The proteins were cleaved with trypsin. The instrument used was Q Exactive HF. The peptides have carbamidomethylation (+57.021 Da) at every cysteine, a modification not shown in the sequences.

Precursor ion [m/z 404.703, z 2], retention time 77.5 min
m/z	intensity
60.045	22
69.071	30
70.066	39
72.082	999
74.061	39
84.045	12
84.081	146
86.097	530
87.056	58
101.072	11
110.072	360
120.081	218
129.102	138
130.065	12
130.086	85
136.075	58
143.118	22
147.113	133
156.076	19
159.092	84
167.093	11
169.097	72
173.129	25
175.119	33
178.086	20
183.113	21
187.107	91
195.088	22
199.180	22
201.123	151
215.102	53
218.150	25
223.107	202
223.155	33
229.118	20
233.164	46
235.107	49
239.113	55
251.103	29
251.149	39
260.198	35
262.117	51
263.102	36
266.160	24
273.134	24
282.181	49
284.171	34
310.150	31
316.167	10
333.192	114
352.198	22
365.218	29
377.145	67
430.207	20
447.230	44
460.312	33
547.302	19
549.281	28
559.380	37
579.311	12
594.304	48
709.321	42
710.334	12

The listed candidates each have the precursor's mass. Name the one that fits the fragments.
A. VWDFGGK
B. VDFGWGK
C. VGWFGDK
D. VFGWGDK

B. Matched fragment ions of the b and y series: 2 for A, 5 for B, 2 for C and 2 for D.

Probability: 95%
Ions assigned: 72.082: immonium V, 84.081: immonium K-NH3, 120.081: immonium F, 129.102: y1-H2O, 130.086: y1-NH3, 147.113: y1, 159.092: immonium W, 187.107: a2, 215.102: b2, 430.207: y4-NH3, 447.230: y4, 594.304: y5, 709.321: y6